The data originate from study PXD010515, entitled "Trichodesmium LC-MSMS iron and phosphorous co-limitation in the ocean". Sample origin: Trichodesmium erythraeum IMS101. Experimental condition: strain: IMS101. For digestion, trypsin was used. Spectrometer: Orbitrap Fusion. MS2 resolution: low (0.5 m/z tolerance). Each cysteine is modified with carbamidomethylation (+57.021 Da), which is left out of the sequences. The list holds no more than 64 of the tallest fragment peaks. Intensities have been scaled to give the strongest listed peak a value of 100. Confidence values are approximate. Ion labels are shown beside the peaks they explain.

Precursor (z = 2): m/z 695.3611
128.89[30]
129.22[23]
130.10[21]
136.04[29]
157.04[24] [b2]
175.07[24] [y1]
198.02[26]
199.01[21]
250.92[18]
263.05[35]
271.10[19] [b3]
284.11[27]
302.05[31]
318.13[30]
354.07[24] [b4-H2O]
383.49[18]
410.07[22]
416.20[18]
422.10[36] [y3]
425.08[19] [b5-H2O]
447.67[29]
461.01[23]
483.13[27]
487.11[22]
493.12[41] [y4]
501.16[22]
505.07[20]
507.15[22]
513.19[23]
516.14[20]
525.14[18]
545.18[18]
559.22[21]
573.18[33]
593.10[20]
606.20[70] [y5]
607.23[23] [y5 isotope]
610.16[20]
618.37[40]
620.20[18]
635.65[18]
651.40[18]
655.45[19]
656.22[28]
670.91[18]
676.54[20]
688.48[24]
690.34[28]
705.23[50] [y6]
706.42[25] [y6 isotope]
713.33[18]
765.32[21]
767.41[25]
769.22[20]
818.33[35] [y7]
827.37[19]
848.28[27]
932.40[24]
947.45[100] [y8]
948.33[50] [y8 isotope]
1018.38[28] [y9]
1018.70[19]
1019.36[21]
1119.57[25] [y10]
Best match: GVNTAELVLACSR, probability 0.99
PTMs: only the fixed ones; Elemental formula: C57H100N18O20S; Error: -0.4 ppm; Explained intensity: 35%; Cleavages seen: 10 of 12; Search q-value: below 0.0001; Taxon: Trichodesmium erythraeum; Stretches of unproven order: G1-V2, C11-S12